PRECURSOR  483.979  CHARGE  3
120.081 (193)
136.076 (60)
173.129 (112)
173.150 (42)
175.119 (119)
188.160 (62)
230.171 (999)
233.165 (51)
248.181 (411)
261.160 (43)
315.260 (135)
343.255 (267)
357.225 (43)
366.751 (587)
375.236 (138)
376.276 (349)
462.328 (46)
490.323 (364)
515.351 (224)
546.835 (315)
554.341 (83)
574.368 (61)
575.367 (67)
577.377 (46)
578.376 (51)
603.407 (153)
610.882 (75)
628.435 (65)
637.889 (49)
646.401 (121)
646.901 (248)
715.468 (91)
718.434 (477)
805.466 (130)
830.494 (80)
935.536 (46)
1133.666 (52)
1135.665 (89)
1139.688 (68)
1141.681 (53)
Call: [+229.1629]-LFLDSLRK[+229.1629] [0.99]
Mods: a TMT 6/10/11-plex tag on the N-terminus and a TMT 6/10/11-plex tag on K8
Calculated monoisotopic mass: 1448.9121 Da
Matched intensity: 66%
Bond coverage: 6 of 7
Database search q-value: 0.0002
Protein: Neurofibromin (Nf1, Q04690)
Location: 298-305
Species: Mus musculus
Neutral mass: 1448.915 Da
Stretches of unproven order: L6-R7
Peak labels:
120.081 (193) [imm F]
136.076 (60) [?]
173.129 (112) [?]
173.150 (42) [?]
175.119 (119) [?]
188.160 (62) [?]
230.171 (999) [tag ion]
233.165 (51) [int(FL-CO)]
248.181 (411) [?]
261.160 (43) [int(FL)]
315.260 (135) [a1]
343.255 (267) [b1]
357.225 (43) [int(SLR)]
366.751 (587) [y4²⁺]
375.236 (138) [?]
376.276 (349) [y1]
462.328 (46) [a2]
490.323 (364) [b2]
515.351 (224) [y2-NH3]
546.835 (315) [?]
554.341 (83) [y7²⁺]
574.368 (61) [?]
575.367 (67) [?]
577.377 (46) [?]
578.376 (51) [?]
603.407 (153) [b3]
610.882 (75) [?]
628.435 (65) [y3-NH3]
637.889 (49) [?]
646.401 (121) [?]
646.901 (248) [?]
715.468 (91) [y4-NH3]
718.434 (477) [b4]
805.466 (130) [b5]
830.494 (80) [y5-NH3]
935.536 (46) [?]
1133.666 (52) [?]
1135.665 (89) [?]
1139.688 (68) [?]
1141.681 (53) [?]

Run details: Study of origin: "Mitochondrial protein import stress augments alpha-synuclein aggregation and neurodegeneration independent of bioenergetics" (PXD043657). Origin (species): Mus musculus. Conditions of this sample: material: spinal cord, Triton X-100 insoluble fraction; extract: 0.5% Triton X-100 insoluble fraction. Proteins were cut into peptides with trypsin. Instrument | Orbitrap Fusion Lumos.